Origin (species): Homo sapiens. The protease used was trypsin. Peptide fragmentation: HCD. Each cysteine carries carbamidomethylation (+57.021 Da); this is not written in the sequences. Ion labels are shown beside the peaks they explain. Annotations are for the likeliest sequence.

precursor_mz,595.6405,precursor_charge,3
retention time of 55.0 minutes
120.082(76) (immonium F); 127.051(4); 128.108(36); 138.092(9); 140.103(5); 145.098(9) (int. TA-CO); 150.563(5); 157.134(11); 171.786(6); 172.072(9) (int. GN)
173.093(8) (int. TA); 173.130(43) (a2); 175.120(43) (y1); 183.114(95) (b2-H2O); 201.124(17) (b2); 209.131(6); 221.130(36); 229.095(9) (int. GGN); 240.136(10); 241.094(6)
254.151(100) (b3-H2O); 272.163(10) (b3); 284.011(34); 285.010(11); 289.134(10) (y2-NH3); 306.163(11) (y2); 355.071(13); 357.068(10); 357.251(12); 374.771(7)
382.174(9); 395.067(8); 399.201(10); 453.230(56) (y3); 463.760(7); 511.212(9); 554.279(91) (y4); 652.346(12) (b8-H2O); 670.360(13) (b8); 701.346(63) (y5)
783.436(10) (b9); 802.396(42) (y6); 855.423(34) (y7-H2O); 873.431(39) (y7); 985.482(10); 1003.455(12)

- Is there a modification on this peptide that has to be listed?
  Negative.

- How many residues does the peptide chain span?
  The peptide is 17 residues long.

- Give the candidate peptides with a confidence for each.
  VTALGGGNLEATFTFMR
Assignment confidence: very high, 99%
Other candidates: none